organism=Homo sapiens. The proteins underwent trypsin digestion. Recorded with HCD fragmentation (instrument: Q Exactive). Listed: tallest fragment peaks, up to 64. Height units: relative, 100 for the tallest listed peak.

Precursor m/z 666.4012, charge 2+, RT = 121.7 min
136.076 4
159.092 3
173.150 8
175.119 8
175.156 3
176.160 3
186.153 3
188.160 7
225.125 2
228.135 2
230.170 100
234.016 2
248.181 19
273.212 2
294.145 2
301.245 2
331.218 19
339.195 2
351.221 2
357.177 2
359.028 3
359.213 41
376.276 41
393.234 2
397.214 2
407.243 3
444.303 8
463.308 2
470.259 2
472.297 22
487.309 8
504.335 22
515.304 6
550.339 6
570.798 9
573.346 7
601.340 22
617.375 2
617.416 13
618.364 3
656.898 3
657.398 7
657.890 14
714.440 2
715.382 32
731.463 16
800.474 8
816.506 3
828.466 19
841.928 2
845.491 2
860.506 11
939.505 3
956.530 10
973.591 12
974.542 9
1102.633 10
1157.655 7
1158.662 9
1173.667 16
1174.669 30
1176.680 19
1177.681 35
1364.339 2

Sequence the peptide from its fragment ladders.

Precursor (2+) at m/z 666.4012: neutral mass 1330.788 Da.

y series | from C-terminus | start H2O + H+ (19.018):
y1 376.276: +357.258 = K(+229.16)
y2 504.335: +128.059 = Q
y3 617.416: +113.081 = L/I
y4 731.463: +114.047 = N
y5 860.506: +129.043 = E
y6 973.591: +113.085 = L/I
What is left from the last y ion to MH+: 358.20 = E with the terminal +229.16

b-ion series, N-terminus onward, starting at 1.007 (a proton):
b1 359.213: +358.206 = E with the terminal +229.16
b2 472.297: +113.084 = L/I
b3 601.340: +129.043 = E
b4 715.382: +114.042 = N
b5 828.466: +113.084 = L/I
b6 956.530: +128.064 = Q
Last b ion to MH+ minus water: 357.25 = K(+229.16)

(tmt)-ELENLQK(tmt) is the matched peptide, and its calculated mass is 1330.786 Da. These steps cannot tell L from I.

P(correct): 0.99
Peak identities:
  228.14 internal-NL
  230.17 cleaved tag
  331.22 a1
  357.18 internal-LEN
  359.21 b1
  376.28 y1
  444.30 a2
  470.26 internal-LENL
  472.30 b2
  487.31 y2-NH3
  504.34 y2
  573.35 a3
  601.34 b3
  617.42 y3
  657.40 precursor-H2O 2+
  657.89 precursor-NH3 2+
  714.44 y4-NH3
  715.38 b4
  731.46 y4
  800.47 a5
  828.47 b5
  860.51 y5
  939.51 b6-NH3
  956.53 b6
  973.59 y6